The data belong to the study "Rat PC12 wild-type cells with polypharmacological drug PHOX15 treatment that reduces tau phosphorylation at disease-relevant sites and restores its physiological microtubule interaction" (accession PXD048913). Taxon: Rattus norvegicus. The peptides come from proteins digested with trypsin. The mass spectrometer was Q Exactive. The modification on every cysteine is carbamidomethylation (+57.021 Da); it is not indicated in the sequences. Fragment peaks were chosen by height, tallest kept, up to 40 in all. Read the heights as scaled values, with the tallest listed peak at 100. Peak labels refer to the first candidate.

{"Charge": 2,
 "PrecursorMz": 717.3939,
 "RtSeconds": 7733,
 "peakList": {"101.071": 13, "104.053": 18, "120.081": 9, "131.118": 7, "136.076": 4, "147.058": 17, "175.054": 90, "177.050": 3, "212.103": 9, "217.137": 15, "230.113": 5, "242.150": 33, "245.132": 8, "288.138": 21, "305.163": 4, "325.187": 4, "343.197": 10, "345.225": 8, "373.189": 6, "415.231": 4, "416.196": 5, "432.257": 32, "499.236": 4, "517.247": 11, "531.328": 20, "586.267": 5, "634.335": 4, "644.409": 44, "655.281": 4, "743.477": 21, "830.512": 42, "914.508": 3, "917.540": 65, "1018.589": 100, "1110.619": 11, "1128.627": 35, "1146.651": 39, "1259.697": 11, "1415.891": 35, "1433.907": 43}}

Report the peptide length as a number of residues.
It has 13 residues.

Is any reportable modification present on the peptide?
Yes: carbamylation on the N-terminus.

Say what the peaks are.
345.225: y3+ +GLR; 432.257: y4+ +S; 531.328: y5+ +V; 644.409: y6+ +L; 743.477: y7+ +V; 830.512: y8+ +S; 917.540: y9+ +S; 1018.589: y10+ +T; 1146.651: y11+ +Q; 175.054: b1+ +(carb)-M; 288.138: b2+ +L; 416.196: b3+ +Q; 517.247: b4+ +T; 415.231: y4-NH3+; 1128.627: y11-H2O+; 499.236: b4-H2O+; 586.267: b5-H2O+; 147.058: a1+; 212.103: internal QT-H2O; 230.113: internal QT; 242.150: internal LQ; 325.187: internal LQT-H2O; 343.197: internal LQT; 101.071: immonium Q; 104.053: immonium M

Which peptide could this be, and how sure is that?
(carb)-MLQTSSVLVSGLR (confidence 0.85)

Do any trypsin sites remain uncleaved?
None present.

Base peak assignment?
The peak at m/z 1018.589 is assigned to y10+, which represents the last 10 residues (TSSVLVSGLR), charge 1+.

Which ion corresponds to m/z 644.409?
m/z 644.409 represents y6+, namely the last 6 residues (LVSGLR), charge 1+.